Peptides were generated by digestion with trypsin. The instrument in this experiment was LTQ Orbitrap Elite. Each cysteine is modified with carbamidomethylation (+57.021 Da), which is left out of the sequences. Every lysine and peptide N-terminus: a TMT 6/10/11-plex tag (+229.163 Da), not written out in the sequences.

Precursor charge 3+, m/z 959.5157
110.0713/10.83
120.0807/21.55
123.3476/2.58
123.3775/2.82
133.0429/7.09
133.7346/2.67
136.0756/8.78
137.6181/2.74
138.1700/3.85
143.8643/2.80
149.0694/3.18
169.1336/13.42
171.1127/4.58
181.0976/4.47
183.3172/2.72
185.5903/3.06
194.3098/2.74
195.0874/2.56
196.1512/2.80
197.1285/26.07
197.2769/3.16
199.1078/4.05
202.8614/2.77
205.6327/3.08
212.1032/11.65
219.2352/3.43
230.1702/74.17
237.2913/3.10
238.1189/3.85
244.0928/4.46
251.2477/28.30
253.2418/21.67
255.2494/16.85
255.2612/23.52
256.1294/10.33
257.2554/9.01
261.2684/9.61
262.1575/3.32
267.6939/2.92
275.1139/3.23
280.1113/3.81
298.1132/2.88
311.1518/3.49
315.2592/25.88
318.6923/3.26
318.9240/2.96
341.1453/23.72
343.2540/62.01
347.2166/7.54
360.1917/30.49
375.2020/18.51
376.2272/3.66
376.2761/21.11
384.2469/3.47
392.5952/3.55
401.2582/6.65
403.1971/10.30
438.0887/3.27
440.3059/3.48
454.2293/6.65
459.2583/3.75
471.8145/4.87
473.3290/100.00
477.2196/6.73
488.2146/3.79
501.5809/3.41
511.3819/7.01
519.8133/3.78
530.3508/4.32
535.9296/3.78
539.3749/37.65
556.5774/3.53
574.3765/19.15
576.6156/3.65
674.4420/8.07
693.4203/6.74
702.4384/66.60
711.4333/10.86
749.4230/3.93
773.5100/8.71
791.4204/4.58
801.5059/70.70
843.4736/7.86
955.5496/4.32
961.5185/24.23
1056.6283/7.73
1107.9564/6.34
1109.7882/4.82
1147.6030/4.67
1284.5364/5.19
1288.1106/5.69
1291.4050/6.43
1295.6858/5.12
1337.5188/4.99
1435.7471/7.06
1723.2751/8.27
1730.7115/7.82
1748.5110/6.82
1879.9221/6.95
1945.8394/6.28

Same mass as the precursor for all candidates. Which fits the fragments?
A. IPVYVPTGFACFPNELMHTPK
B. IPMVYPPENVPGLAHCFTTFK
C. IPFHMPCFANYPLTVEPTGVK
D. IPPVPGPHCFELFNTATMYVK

Answer: A
Matches among the b and y ions: 12 for A, 3 for B, 3 for C and 3 for D.

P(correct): 0.99
Peaks accounted for: 473.3290 [y2]; 230.1702 [cleaved tag]; 801.5059 [b5]; 702.4384 [b4]; 343.2540 [b1]; 539.3749 [b3]; 360.1917 [int(PVY)]; 197.1285 [int(PV)]; 315.2592 [a1]; 341.1453 [int(PNE)]; 120.0807 [F immonium]; 376.2761 [y1]; 574.3765 [y3]; 169.1336 [int(PV-CO)]; 212.1032 [int(PN)]; 711.4333 [y4]; 110.0713 [H immonium]; 256.1294 [int(PTG)]; 403.1971 [int(PTGF)]; 136.0756 [Y immonium]; 773.5100 [a5]; 674.4420 [a4]; 1056.6283 [b8]; 347.2166 [y4-H2O++]; 133.0429 [C(cam) immonium]; 511.3819 [a3]; 693.4203 [y4-H2O]; 454.2293 [int(PNEL)]; 1295.6858 [y9]; 171.1127 [int(PT-CO)]; 181.0976 [int(PT-H2O)]; 244.0928 [int(NE)]; 955.5496 [y6]; 199.1078 [int(PT)]; 238.1189 [int(PTG-H2O)]; 488.2146 [int(FPNE)]; 459.2583 [int(PVYV)]; 440.3059 [b2]